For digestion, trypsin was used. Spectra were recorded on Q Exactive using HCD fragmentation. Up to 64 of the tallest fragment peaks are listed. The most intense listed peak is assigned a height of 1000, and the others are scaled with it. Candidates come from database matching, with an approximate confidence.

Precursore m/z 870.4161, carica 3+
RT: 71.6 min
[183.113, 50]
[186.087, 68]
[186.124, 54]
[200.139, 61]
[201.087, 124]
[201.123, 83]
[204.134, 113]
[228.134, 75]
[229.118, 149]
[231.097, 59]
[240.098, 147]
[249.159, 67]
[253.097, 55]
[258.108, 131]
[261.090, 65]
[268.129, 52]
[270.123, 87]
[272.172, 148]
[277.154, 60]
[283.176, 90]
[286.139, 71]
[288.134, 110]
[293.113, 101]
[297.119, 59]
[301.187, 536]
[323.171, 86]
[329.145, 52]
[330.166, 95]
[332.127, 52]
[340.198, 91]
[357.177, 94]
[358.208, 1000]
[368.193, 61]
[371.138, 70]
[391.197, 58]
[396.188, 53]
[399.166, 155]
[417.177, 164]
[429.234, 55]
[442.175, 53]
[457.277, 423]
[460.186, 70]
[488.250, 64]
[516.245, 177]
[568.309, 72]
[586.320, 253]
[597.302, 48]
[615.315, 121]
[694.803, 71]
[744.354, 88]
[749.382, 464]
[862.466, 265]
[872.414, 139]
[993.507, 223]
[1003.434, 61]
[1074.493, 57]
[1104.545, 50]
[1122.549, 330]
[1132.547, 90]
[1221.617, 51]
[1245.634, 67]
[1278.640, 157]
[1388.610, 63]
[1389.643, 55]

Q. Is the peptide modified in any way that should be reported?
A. Negative.

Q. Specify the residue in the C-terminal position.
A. Lysine (K).

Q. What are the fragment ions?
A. y2 +GK = 204.134, y3 +P = 301.187, y4 +G = 358.208, y5 +V = 457.277, y6 +E = 586.320, y7 +Y = 749.382, y8 +L = 862.466, y9 +M = 993.507, y10 +E = 1122.549, y11 +V = 1221.617, y12 +G = 1278.640, b2 +WT = 288.134, b3 +E = 417.177, b4 +V = 516.245, b5 +V = 615.315, b6 +E = 744.354, b7 +Q = 872.414, b9 +MA = 1074.493, b12 +EQG = 1388.610, y2-H2O = 186.124, y3-H2O = 283.176, y4-H2O = 340.198, y6-H2O = 568.309, y9-H2O^2 = 488.250, y10-H2O = 1104.545, b2-H2O = 270.123, b3-H2O = 399.166, b5-H2O = 597.302, internal-QG = 186.087, internal-AE = 201.087, internal-EV-CO = 201.123, internal-EV = 229.118, internal-TE = 231.097, internal-EQ-H2O = 240.098, internal-LY-CO = 249.159, internal-EQ = 258.108, internal-EM = 261.090, internal-GVE-H2O = 268.129, internal-LY = 277.154, internal-GVE = 286.139, internal-YE = 293.113, internal-AEQ = 329.145, internal-TEV = 330.166, internal-MAE = 332.127, internal-VEQ = 357.177, internal-TEVV = 429.234, internal-EQMA = 460.186

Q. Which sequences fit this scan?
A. WTEVVEQMAEQGVEMLYEVGPGK [99%]

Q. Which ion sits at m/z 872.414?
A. It is b7 at m/z 872.414: the first 7 residues (WTEVVEQ), charge 1+.

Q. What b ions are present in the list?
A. b2, b3, b4, b5, b6, b7, b9 and b12.